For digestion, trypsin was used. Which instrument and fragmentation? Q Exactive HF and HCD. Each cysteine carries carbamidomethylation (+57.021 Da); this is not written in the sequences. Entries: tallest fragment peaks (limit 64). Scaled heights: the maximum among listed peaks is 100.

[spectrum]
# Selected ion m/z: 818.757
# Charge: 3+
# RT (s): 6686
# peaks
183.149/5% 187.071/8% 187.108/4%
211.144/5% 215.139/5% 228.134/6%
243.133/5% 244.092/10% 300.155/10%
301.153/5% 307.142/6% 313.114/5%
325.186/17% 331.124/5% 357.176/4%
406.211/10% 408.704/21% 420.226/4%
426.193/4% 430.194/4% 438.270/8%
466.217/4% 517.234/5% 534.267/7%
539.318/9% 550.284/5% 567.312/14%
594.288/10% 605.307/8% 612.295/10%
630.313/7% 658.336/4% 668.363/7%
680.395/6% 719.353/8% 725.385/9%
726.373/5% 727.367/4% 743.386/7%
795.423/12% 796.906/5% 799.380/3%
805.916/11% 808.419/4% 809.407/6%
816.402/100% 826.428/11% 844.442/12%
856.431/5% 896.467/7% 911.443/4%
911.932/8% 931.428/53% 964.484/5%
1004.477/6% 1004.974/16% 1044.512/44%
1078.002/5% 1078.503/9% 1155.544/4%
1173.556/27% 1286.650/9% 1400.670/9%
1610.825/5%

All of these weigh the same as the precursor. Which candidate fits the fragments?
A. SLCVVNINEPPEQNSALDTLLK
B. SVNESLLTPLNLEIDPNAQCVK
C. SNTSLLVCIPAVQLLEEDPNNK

It is B, SVNESLLTPLNLEIDPNAQCVK. b and y ions matched: 0 for A, 21 for B and 0 for C.

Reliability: high
Peaks accounted for:
ion	m/z
PL-CO internal	183.149
b2	187.108
PL internal	211.144
LT internal	215.139
LN internal	228.134
LE internal	243.133
NE internal	244.092
b3	301.153
NES-H2O internal	313.114
PLN internal	325.186
NES internal	331.124
NLE internal	357.176
y3	406.211
y7 2+	408.704
b4	430.194
PLNL internal	438.270
y8 2+	466.217
y4	534.267
PLNLE internal	567.312
y5	605.307
b6-H2O	612.295
b6	630.313
PLNLEI internal	680.395
y6	719.353
b7-H2O	725.385
b7-NH3	726.373
b7	743.386
y14-H2O 2+	796.906
y7-NH3	799.380
y14 2+	805.916
y7	816.402
b8-H2O	826.428
b8	844.442
y15 2+	856.431
y8	931.428
y9	1044.512
y10-H2O	1155.544
y10	1173.556
y11	1286.650
y12	1400.670
y14	1610.825